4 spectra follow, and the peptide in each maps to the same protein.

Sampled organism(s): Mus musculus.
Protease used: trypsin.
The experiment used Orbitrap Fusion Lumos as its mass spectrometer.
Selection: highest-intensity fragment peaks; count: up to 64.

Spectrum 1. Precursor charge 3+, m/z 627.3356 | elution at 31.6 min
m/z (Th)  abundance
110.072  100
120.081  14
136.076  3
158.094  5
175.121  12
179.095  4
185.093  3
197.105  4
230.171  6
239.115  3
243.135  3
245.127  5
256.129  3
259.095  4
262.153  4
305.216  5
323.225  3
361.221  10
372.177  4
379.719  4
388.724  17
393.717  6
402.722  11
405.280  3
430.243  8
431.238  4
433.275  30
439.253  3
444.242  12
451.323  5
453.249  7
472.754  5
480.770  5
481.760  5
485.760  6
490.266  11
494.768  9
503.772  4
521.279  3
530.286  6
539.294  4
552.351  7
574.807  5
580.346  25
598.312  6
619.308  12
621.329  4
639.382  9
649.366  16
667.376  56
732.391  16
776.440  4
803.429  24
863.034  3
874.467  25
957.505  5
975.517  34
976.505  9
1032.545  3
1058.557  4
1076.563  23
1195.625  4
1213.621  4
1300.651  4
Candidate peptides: {"(+304.21)-QFSHTTAALEEVSR": 0.99}
Annotation: 110.072: H immonium, 667.376: b3, 975.517: y9, 433.275: b1, 874.467: y8, 580.346: b2, 803.429: y7, 1076.563: y10, 732.391: y6, 649.366: b3-H2O, 120.081: F immonium, 175.121: y1, 444.242: b5-H2O++, 619.308: y5, 490.266: y4, 402.722: b4++, 361.221: y3, 494.768: b6-H2O++, 639.382: a3, 552.351: a2, 453.249: b5++, 530.286: b7-H2O++, 393.717: b4-H2O++, 598.312: y11-H2O++, 957.505: y9-H2O, 245.127: y2-NH3, 574.807: b8++, 158.094: y1-NH3, 305.216: whole tag, 539.294: b7++, 372.177: int LEE, 259.095: int EE, 1058.557: y10-H2O, 621.329: precursor-H2O+++, 503.772: b6++, 1213.621: y11, 1300.651: y12, 262.153: y2, 239.115: int HT, 405.280: a1, 243.135: int LE

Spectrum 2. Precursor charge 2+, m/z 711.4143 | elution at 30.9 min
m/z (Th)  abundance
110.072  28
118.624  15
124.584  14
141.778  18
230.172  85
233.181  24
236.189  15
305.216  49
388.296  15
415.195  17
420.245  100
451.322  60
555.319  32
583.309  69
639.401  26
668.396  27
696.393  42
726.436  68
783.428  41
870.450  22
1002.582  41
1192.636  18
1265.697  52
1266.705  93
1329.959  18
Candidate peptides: {"(+304.21)-DYLSSTK(+304.21)": 0.99}
Annotation: 420.245: b1, 583.309: b2, 726.436: y4, 451.322: y1, 305.216: whole tag, 696.393: b3, 1002.582: y6, 783.428: b4, 555.319: a2, 668.396: a3, 639.401: y3, 870.450: b5

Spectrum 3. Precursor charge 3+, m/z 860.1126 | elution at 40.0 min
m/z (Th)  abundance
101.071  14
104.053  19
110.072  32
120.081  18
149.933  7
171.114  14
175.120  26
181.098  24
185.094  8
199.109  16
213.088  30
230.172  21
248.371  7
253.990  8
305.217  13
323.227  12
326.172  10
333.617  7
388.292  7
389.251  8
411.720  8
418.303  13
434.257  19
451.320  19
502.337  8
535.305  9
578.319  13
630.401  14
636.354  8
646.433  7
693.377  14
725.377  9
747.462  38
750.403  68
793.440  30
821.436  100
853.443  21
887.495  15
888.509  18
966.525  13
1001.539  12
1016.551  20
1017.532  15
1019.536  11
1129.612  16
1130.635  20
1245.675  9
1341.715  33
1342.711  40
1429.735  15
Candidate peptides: {"(+304.21)-ETTGGAPTMSPDLEQEQLTIR": 0.99}
Annotation: 821.436: b6, 750.403: b5, 1342.711: y11 13C, 1341.715: y11, 793.440: a6, 213.088: int PD, 175.120: y1, 181.098: int PT-H2O, 1016.551: y8, 434.257: b1, 104.053: M immonium, 199.109: int PT, 1129.612: y9, 887.495: y7, 630.401: y5, 101.071: Q immonium, 693.377: b4, 171.114: int PT-CO, 305.217: whole tag, 1001.539: b8-H2O, 1019.536: b8, 326.172: int PDL, 535.305: b2, 636.354: b3, 185.094: int SP, 502.337: y4, 389.251: y3

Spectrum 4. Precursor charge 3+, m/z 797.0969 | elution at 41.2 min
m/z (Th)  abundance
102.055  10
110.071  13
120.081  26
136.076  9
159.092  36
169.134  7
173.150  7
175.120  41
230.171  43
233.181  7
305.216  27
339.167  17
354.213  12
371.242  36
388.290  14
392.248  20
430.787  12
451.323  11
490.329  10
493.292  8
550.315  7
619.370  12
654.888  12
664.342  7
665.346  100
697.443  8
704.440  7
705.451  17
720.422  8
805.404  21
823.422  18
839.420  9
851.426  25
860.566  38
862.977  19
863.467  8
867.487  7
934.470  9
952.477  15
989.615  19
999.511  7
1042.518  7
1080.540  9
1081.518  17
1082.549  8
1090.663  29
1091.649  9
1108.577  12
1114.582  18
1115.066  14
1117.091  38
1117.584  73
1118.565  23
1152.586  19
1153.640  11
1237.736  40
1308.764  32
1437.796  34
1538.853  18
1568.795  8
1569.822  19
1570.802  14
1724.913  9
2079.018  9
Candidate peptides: {"(+304.21)-STGDWTEAFTEGK(+304.21)PVR": 0.99}
Annotation: 665.346: b4, 175.120: y1, 1237.736: y8, 860.566: y5, 159.092: W immonium, 371.242: y3, 1437.796: y10, 1308.764: y9, 1090.663: y7, 305.216: whole tag, 120.081: F immonium, 851.426: b5, 392.248: b1, 989.615: y6, 862.977: y12++, 1538.853: y11, 1081.518: b7, 952.477: b6, 354.213: y3-NH3, 654.888: y9++, 619.370: y8++, 430.787: y5++, 102.055: E immonium, 490.329: int GK(+304.21), 934.470: b6-H2O, 1724.913: y12, 720.422: int TEGK(+304.21), 493.292: b2, 550.315: b3, 999.511: y15++

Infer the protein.
Reticulon-3 (Rtn3, Q9ES97).

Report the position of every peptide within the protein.
QFSHTTAALEEVSR (301-314), STGDWTEAFTEGKPVR (387-402), DYLSSTK (403-409), ETTGGAPTMSPDLEQEQLTIR (664-684).

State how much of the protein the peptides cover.
Sequence coverage: 58/964 residues, 6%.